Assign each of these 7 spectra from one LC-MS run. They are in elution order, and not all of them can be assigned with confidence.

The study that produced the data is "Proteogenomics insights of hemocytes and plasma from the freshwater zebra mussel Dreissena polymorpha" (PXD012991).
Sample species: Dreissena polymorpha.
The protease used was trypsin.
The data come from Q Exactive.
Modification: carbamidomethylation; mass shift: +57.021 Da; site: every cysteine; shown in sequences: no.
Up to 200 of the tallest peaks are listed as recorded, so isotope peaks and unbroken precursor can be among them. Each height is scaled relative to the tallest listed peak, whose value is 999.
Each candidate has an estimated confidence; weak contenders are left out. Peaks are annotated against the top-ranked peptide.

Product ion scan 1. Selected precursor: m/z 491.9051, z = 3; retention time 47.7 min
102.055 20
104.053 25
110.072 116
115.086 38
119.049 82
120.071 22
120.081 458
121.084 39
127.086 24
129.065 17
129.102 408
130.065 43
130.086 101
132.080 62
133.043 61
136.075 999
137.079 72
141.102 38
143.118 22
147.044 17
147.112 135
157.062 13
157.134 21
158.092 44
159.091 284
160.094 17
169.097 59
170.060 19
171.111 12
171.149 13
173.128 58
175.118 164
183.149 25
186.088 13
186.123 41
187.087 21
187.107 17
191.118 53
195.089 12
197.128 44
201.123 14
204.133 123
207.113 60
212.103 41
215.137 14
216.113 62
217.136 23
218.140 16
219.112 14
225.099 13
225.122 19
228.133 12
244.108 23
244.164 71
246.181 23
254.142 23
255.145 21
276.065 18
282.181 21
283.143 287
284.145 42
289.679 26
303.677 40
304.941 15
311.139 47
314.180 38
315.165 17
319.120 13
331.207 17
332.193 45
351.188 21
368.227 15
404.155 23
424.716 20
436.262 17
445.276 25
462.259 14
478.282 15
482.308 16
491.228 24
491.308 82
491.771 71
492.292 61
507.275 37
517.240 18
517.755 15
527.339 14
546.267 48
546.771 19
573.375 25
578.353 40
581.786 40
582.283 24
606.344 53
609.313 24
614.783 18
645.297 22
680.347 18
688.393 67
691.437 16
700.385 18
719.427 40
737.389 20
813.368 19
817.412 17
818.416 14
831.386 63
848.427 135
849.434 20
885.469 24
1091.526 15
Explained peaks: {"136.08": "Imm-Y", "120.08": "Imm-F", "129.10": "y1-H2O", "283.14": "a2", "159.09": "Imm-W", "147.11": "y1", "848.43": "y7", "204.13": "y2", "130.09": "y1-NH3", "137.08": "Imm-Y 13C", "688.39": "y6", "216.11": "int GW-CO", "133.04": "Imm-C(cam)", "191.12": "int FA-CO", "546.27": "y9(2+)", "311.14": "b2", "332.19": "y3", "158.09": "int QG-CO", "284.15": "a2 13C", "186.12": "y2-H2O", "581.79": "y10(2+)", "121.08": "Imm-F 13C", "314.18": "y3-H2O", "445.28": "y4", "573.38": "y5", "582.28": "y10(2+) 13C", "244.11": "int GW", "849.43": "y7 13C", "424.72": "y7(2+)", "546.77": "y9(2+) 13C", "517.24": "int CDKI", "276.07": "int CD", "187.11": "y2-NH3", "129.07": "int AG", "315.17": "y3-NH3", "160.09": "Imm-W 13C", "517.76": "y8(2+)", "1091.53": "y9", "219.11": "int FA", "186.09": "int QG"}
Rank 1: YFAGWCDKIQGK via the M+1 peak (prob. 99%)
Protein's organism: Dreissena polymorpha
Observed mass: 1472.693 Da (M+1 peak)

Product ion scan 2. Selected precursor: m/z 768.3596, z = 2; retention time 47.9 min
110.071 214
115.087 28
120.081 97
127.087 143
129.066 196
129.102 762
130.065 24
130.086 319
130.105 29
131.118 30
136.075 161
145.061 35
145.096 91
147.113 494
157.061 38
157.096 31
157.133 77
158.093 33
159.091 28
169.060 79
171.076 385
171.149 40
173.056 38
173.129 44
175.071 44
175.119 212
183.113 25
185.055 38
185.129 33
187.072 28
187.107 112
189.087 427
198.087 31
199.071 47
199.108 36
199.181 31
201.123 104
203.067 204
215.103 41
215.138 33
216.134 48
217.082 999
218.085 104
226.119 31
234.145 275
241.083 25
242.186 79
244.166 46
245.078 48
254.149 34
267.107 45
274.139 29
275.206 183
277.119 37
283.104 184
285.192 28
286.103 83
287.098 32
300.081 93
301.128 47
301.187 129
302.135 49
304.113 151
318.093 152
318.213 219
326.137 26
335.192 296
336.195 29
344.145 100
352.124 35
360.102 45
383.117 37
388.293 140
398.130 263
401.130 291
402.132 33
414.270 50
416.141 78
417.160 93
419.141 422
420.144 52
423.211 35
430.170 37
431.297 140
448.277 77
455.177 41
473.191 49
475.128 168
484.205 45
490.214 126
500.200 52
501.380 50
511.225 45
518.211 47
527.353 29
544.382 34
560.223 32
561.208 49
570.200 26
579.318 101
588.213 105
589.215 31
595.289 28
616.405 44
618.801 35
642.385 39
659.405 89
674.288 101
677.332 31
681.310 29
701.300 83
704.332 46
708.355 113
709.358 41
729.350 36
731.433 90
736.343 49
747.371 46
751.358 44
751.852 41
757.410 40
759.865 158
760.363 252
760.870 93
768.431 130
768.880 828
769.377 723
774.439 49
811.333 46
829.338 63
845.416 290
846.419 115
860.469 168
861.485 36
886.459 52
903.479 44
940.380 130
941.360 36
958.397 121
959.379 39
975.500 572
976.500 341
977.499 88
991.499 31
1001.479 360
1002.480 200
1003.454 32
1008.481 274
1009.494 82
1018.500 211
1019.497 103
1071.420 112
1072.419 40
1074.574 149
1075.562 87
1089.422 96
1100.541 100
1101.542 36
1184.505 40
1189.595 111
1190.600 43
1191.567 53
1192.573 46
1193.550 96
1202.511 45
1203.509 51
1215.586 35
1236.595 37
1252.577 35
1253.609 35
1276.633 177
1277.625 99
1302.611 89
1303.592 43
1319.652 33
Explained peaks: {"217.08": "b2", "129.10": "y1-H2O", "147.11": "y1", "189.09": "a2", "419.14": "b4", "1001.48": "y8-NH3", "130.09": "y1-NH3", "401.13": "b4-H2O", "318.21": "y2", "1018.50": "y8", "1002.48": "y8-NH3 13C", "475.13": "int DEDD", "318.09": "int DSD", "304.11": "b3", "431.30": "y3", "301.19": "y2-NH3", "490.21": "a5", "218.09": "b2 13C", "1019.50": "y8 13C", "344.15": "int VDE", "1100.54": "y9-NH3", "417.16": "int DSDV", "300.08": "int DSD-H2O", "1302.61": "y11-NH3", "659.41": "y5", "286.10": "b3-H2O", "420.14": "b4 13C", "886.46": "y7-NH3", "500.20": "b5-H2O", "414.27": "y3-NH3", "473.19": "int EDDI", "774.44": "y6", "302.14": "int SDV", "199.07": "b2-H2O", "518.21": "b5", "360.10": "int DED", "903.48": "y7", "757.41": "y6-NH3", "642.39": "y5-NH3", "1101.54": "y9-NH3 13C", "544.38": "y4", "402.13": "b4-H2O 13C", "130.11": "y1-H2O 13C", "527.35": "y4-NH3"}
Rank 1: TDSDVDEDDILK[Carbamyl]K (prob. 90%)
Protein's organism: Dreissena polymorpha
Observed mass: 1534.705 Da

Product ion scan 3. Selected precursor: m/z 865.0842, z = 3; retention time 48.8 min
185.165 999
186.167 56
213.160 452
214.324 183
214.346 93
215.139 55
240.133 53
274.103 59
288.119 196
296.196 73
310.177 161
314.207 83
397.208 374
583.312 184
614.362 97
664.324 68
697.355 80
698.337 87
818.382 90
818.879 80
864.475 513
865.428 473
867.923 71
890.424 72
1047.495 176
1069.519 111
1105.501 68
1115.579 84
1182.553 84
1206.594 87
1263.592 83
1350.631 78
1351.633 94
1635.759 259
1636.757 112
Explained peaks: {"185.17": "a2", "213.16": "b2", "397.21": "y3", "1635.76": "y16", "288.12": "int TAD", "583.31": "y5", "1047.50": "y21(2+)", "310.18": "y2", "1636.76": "y16 13C", "1069.52": "y10", "1351.63": "y13 13C", "818.38": "y16(2+)", "1206.59": "y11", "1182.55": "y24-NH3(2+)", "1263.59": "y12", "314.21": "b3", "818.88": "y16(2+) 13C", "697.36": "y6", "1350.63": "y13", "296.20": "b3-H2O", "890.42": "b19-H2O(2+)", "867.92": "y17(2+)", "274.10": "int ADS", "186.17": "a2 13C", "215.14": "int IT", "240.13": "y4-NH3(2+)"}
Rank 1: VITADSGNTVGDLSGHN[Deamidated]GTVNSVSYK (prob. 60%); VITADSGNTVGDLSGHNGTVN[Deamidated]SVSYK (prob. 40%)
The peaks do not settle the modification site.
Protein's organism: Dreissena polymorpha
Observed mass: 2592.231 Da

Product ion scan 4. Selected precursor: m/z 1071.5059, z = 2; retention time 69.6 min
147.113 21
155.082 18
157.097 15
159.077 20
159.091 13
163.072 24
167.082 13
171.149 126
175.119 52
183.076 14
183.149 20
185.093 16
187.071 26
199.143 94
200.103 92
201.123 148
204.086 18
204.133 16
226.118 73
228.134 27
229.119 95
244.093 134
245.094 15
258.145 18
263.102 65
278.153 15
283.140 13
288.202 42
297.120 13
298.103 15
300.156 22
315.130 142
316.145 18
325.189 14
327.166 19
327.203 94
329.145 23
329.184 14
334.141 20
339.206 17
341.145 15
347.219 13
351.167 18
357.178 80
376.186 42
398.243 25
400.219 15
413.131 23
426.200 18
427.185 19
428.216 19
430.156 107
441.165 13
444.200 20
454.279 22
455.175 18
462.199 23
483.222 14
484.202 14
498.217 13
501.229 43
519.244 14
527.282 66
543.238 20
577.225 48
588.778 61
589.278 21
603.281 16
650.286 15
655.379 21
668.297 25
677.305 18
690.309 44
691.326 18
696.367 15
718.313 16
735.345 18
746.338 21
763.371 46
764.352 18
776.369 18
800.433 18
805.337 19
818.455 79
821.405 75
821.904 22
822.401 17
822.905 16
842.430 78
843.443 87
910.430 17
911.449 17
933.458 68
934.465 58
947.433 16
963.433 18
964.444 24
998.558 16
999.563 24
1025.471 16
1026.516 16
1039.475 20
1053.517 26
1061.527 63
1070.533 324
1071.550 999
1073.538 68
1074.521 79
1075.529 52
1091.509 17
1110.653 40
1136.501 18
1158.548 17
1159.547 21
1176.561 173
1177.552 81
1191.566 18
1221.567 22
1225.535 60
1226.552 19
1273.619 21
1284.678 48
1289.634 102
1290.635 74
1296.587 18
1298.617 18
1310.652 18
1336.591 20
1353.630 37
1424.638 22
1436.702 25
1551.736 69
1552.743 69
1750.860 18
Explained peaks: {"1176.56": "b10", "315.13": "int DAQ", "171.15": "a2", "430.16": "int DAQD", "1289.63": "b11", "199.14": "b2", "327.20": "b3", "357.18": "int QDL", "1290.64": "b11 13C", "1551.74": "b13", "1552.74": "b13 13C", "933.46": "b8", "527.28": "b5", "1061.53": "b9", "588.78": "b10(2+)", "934.47": "b8 13C", "501.23": "y5-H2O", "376.19": "int DLF", "1436.70": "b12", "398.24": "b4", "163.07": "y2", "462.20": "int FDAQ", "329.15": "int QAE", "589.28": "b10(2+) 13C", "655.38": "b6", "1159.55": "b10-H2O 13C", "334.14": "int FDA", "428.22": "int VQAE", "258.15": "y3-H2O", "800.43": "b7-H2O", "776.37": "b13(2+)", "963.43": "y17-NH3(2+)", "1158.55": "b10-H2O", "947.43": "y9-H2O", "519.24": "y5", "329.18": "int AEK"}
Rank 1: VVQAEKYDQDLFDAQDLSG via the M+1 peak (prob. 99%)
Protein's organism: Dreissena polymorpha
Observed mass: 2140.997 Da (M+1 peak)

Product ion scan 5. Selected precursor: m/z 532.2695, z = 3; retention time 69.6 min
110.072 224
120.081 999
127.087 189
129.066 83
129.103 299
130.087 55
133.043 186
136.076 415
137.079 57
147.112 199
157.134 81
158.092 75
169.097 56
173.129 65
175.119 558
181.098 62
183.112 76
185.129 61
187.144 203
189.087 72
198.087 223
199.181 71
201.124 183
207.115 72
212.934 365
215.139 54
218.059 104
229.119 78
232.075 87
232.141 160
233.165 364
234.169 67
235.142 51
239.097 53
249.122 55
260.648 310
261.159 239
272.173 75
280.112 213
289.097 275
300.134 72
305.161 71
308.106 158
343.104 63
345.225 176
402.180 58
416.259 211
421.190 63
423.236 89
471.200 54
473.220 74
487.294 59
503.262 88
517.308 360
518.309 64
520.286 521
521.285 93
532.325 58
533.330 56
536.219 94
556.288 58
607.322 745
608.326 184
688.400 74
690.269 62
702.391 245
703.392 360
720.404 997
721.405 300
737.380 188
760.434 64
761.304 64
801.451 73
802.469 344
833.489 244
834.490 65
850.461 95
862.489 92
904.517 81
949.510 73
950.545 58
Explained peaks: {"120.08": "Imm-F", "720.40": "y6", "607.32": "y5", "175.12": "y1", "520.29": "y4", "703.39": "y6-H2O 13C", "260.65": "y4(2+)", "721.41": "y6 13C", "289.10": "b3", "702.39": "y6-H2O", "833.49": "y7", "133.04": "Imm-C(cam)", "608.33": "y5 13C", "201.12": "int LS", "218.06": "b2", "521.29": "y4 13C", "423.24": "y3", "503.26": "y4-NH3", "232.08": "int CA", "904.52": "y8", "157.13": "int AL-CO", "183.11": "int LS-H2O", "158.09": "y1-NH3", "473.22": "int CALQ", "305.16": "y2-NH3", "173.13": "int LS-CO", "834.49": "y7 13C", "761.30": "b7", "690.27": "b6", "185.13": "int AL", "402.18": "b4", "249.12": "int TF"}
Rank 1: GCALQCAILSPTFR via the M+1 peak (prob. 99%)
Protein's organism: Dreissena polymorpha
Observed mass: 1593.787 Da (M+1 peak)

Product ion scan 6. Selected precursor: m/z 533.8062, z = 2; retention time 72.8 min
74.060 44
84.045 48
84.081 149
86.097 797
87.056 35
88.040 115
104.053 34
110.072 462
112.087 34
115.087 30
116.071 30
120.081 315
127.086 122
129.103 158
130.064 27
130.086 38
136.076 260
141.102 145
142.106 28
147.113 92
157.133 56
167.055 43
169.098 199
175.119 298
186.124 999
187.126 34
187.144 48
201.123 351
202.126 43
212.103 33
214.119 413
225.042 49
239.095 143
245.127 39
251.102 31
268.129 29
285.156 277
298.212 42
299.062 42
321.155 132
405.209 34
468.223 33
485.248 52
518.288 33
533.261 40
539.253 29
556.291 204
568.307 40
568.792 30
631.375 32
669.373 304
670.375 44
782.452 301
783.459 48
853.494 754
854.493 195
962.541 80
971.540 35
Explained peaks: {"186.12": "a2", "86.10": "Imm-L/I", "853.49": "y7", "110.07": "Imm-H", "214.12": "b2", "669.37": "y5", "782.45": "y6", "285.16": "b3", "854.49": "y7 13C", "129.10": "y1-H2O", "84.08": "Imm-K-NH3", "88.04": "Imm-D", "147.11": "y1", "783.46": "y6 13C", "670.38": "y5 13C", "130.09": "y1-NH3", "87.06": "a1", "187.13": "a2 13C", "268.13": "b3-NH3"}
Rank 1: NVAIVK[Carbamyl]DHK (prob. 85%); something unlisted (prob. 15%)
Protein's organism: Dreissena polymorpha
Observed mass: 1065.598 Da

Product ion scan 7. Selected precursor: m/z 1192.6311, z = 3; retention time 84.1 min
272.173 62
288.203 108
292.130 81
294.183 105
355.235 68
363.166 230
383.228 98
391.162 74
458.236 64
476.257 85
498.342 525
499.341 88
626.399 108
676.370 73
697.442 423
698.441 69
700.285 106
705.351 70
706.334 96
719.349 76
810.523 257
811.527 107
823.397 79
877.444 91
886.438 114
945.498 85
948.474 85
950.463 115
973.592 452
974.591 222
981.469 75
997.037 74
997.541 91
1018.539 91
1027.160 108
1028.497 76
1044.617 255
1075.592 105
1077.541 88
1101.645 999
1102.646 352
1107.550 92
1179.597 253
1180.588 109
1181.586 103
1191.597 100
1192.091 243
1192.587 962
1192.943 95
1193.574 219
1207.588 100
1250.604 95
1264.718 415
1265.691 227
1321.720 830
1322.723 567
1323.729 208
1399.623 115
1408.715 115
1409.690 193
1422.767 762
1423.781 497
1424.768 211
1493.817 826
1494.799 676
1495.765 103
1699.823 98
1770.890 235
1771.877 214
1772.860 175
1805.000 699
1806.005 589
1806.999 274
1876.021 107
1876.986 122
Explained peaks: {"1101.65": "y10", "1321.72": "y12", "1493.82": "y14", "1422.77": "y13", "1805.00": "y17", "1806.01": "y17 13C", "1322.72": "y12 13C", "498.34": "y4", "1423.78": "y13 13C", "973.59": "y8", "697.44": "y6", "1264.72": "y11", "1102.65": "y10 13C", "1807.00": "y17 13C2", "810.52": "y7", "1044.62": "y9", "1179.60": "b11", "1770.89": "b17", "363.17": "a4", "974.59": "y8 13C", "1323.73": "y12 13C2", "1408.72": "b14", "288.20": "y2", "626.40": "y5", "1876.02": "y18", "811.53": "y7 13C", "383.23": "int APTI", "1699.82": "b16", "706.33": "b7-H2O", "877.44": "b17-NH3(2+)", "499.34": "y4 13C", "292.13": "int YQ", "823.40": "b8", "391.16": "b4", "698.44": "y6 13C"}
Rank 1: GEGFLGYVDKIGTAYQAPTIATGYGAYIAQPLLR via the M+1 peak (prob. 99%)
Protein's organism: Dreissena polymorpha
Observed mass: 3574.871 Da (M+1 peak)